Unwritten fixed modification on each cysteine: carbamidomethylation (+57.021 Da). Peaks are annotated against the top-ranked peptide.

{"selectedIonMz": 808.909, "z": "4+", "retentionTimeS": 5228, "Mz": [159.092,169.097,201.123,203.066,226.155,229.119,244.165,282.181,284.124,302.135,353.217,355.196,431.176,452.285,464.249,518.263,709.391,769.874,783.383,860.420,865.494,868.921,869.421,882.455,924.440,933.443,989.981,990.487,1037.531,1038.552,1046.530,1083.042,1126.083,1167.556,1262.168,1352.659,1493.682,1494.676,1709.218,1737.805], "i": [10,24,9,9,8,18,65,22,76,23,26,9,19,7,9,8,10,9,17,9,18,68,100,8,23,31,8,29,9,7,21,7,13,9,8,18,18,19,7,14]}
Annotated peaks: 159.092 -> imm W; 169.097 -> int PA; 201.123 -> int VT; 203.066 -> b2; 226.155 -> y2-18; 229.119 -> int VE; 244.165 -> y2; 282.181 -> int PAI; 284.124 -> b3-18; 302.135 -> b3; 353.217 -> int PAIA; 355.196 -> y7^2; 431.176 -> b4; 452.285 -> int PAIAV; 709.391 -> y7; 769.874 -> y13^2; 783.383 -> b8; 860.420 -> y15-17^2; 865.494 -> y8; 868.921 -> y15^2; 869.421 -> y15^2 iso1; 882.455 -> b9; 924.440 -> y16-18^2; 933.443 -> y16^2; 989.981 -> y17^2; 1037.531 -> y10; 1046.530 -> y18^2; 1167.556 -> y21-17^2; 1352.659 -> y12
Top candidate: DSVEPAIAVTSALLEPTWWEGDRPPAAEPK
Confidence: 99%
Cleavages seen: 15 of 29; Order taken from the database: D1-S2, P5-A8, T10-A12, P16-T17, W19-E20, G21-D22, P24-E28, P29-K30

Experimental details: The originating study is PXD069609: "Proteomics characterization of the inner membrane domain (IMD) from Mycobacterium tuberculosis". The sample comes from Mycobacterium tuberculosis TBR27. Membrane domains of Mycobacterium tuberculosis were separated by sucrose density gradient into the inner membrane domain (IMD) and the conventional plasma membrane-cell wall fraction (PM-CW). Proteomes were compared in biological triplicates. A separate IP experiment used PyrD-HA to purify IMD vesicles, with wild-type as negative control. Sample details: material: inner membrane domain fraction; medium: Middlebrook 7H9 with OADC. The digest was prepared with trypsin. The mass spectrometer used for acquisition was Q Exactive.